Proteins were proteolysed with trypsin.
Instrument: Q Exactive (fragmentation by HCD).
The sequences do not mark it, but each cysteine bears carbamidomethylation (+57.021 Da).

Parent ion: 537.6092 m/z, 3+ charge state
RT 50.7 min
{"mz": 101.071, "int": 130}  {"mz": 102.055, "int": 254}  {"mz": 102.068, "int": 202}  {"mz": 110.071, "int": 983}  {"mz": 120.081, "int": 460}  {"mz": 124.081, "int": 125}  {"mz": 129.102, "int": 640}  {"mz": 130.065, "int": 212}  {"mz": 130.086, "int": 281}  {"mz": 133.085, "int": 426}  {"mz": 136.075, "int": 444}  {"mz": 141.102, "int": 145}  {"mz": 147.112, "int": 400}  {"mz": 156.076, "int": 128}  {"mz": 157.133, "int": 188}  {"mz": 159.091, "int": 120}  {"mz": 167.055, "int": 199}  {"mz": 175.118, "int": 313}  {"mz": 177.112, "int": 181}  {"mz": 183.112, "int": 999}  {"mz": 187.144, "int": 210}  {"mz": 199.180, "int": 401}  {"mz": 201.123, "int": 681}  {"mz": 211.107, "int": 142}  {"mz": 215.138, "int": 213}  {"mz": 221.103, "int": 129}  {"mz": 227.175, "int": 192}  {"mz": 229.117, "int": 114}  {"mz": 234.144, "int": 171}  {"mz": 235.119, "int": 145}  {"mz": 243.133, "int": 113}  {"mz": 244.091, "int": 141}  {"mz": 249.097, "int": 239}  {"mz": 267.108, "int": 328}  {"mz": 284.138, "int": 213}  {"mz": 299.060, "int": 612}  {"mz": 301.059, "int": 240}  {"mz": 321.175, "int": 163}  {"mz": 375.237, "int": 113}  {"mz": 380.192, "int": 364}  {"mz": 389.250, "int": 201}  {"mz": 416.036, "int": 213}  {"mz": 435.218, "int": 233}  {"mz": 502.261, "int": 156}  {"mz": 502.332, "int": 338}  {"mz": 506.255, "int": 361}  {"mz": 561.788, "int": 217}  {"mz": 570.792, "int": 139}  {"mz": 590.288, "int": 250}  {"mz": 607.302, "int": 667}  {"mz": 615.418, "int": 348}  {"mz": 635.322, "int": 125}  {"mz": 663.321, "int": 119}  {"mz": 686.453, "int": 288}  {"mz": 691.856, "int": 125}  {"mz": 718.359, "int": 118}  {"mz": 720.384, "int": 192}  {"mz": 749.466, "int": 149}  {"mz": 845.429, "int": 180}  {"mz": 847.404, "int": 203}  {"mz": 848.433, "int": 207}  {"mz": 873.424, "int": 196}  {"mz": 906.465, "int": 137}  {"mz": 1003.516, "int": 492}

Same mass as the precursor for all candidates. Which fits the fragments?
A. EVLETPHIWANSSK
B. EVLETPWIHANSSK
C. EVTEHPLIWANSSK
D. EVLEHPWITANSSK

EVLEHPWITANSSK, candidate D.

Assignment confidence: 0.99
Explained peaks: 147.112 is y1 | 234.144 is y2 | 321.175 is y3 | 435.218 is y4 | 506.255 is y5 | 607.302 is y6 | 720.384 is y7 | 906.465 is y8 | 1003.516 is y9 | 502.261 is y9++ | 570.792 is y10++ | 691.856 is y12++ | 229.117 is b2 | 129.102 is y1-H2O | 130.086 is y1-NH3 | 561.788 is y10-H2O++ | 211.107 is b2-H2O | 590.288 is b5-H2O | 873.424 is b7-H2O | 102.055 is a1 | 201.123 is a2 | 380.192 is LEH internal | 110.071 is imm(H) | 159.091 is imm(W)